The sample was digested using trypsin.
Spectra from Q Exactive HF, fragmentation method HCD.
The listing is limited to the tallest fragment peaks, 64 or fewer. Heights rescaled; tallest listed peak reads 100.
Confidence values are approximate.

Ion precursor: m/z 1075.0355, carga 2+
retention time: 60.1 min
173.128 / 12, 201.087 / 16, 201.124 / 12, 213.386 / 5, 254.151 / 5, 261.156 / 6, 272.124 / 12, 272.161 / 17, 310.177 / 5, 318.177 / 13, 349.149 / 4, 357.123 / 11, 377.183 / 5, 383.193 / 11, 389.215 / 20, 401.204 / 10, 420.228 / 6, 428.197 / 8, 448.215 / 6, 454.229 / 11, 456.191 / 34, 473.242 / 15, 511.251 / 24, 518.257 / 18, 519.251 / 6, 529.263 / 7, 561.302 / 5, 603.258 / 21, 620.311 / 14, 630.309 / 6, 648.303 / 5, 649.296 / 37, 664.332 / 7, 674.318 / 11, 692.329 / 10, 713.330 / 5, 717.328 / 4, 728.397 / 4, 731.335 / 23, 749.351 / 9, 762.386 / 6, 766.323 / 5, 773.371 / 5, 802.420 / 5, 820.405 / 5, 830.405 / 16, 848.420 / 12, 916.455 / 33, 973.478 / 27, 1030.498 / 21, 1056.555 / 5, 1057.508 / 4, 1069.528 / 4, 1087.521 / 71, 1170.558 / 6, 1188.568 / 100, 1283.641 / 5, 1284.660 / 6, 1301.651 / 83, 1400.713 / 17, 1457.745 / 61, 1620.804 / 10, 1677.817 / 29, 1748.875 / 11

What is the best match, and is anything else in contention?
SIAEAGYGVITGGGPGIMEAGNK - 99%

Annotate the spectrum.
{"a2": 173.128, "int(AE)": 201.087, "b2": 201.124, "b3-H2O": 254.151, "y2": 261.156, "int(AEA)": 272.124, "b3": 272.161, "y3": 318.177, "int(AGYG)": 349.149, "int(GYGV)": 377.183, "b4-H2O": 383.193, "y4": 389.215, "b4": 401.204, "b5-H2O": 454.229, "b6-H2O": 511.251, "y5": 518.257, "b6": 529.263, "y6": 649.296, "a7": 664.332, "b7-H2O": 674.318, "b7": 692.329, "b8-H2O": 731.335, "b8": 749.351, "y7": 762.386, "b9-H2O": 830.405, "b9": 848.420, "y9": 916.455, "y10": 973.478, "y11": 1030.498, "y12": 1087.521, "y13-H2O": 1170.558, "y13": 1188.568, "y14-H2O": 1283.641, "y14": 1301.651, "y15": 1400.713, "y16": 1457.745, "y17": 1620.804, "y18": 1677.817, "y19": 1748.875}

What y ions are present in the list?
y2, y3, y4, y5, y6, y7, y9, y10, y11, y12, y13, y14, y15, y16, y17, y18 and y19.

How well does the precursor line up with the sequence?
Since the calculated m/z is 1075.0333, the error works out to +2.0 ppm.

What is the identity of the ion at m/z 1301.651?
The ion observed at m/z 1301.651 is y14. It represents the last 14 residues (ITGGGPGIMEAGNK), charge 1+.